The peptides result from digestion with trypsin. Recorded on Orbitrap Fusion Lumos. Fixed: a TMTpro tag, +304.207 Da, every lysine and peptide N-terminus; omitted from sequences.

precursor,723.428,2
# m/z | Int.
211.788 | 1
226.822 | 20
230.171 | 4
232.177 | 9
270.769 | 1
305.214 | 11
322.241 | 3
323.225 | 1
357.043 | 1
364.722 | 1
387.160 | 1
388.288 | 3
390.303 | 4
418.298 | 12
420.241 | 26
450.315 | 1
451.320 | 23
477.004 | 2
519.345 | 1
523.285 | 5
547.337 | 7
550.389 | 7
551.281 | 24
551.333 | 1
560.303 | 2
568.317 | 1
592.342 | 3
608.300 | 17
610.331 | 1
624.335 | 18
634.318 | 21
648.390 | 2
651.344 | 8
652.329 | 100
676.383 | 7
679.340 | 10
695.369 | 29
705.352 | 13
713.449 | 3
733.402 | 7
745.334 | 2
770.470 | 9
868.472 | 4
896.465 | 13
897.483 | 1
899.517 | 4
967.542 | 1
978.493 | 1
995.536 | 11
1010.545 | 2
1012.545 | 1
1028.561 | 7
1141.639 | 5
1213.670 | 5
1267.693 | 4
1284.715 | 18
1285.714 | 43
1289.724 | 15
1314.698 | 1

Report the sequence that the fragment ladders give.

Precursor: m/z 723.428; charge: 2+; neutral mass: 1444.841 Da.

y ladder, starting at 19.018 for water plus a proton, read from the C-terminus:
y1 451.320: +432.302 = K(+304.21)
y2 550.389: +99.069 = V
y3 713.449: +163.060 = Y
y4 770.470: +57.021 = G
y5 899.517: +129.047 = E
y6 1028.561: +129.044 = E
Final y -> MH+: 417.29 = L/I with the terminal +304.21

With a proton (1.007) as the starting point, the b ladder from the N-terminus reads:
b1 418.298: +417.291 = L/I with the terminal +304.21
b2 547.337: +129.039 = E
b3 676.383: +129.046 = E
b4 733.402: +57.019 = G
b5 896.465: +163.063 = Y
b6 995.536: +99.071 = V
Gap from the last b ion to MH+ - H2O: 432.30 = K(+304.21)

The match is the peptide LEEGYVK. Its calculated mass is 1444.842 Da. Caveat: nothing in these steps tells L from I.

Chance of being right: 99%
Identified fragments: tag ion (305.21); a1 (390.30); b1 (418.30); y1 (451.32); a2 (519.35); b2 (547.34); y2 (550.39); a3 (648.39); b3 (676.38); y3 (713.45); b4 (733.40); y4 (770.47); a5 (868.47); b5 (896.47); y5 (899.52); a6 (967.54); b6 (995.54); y6-18 (1010.55); y6 (1028.56)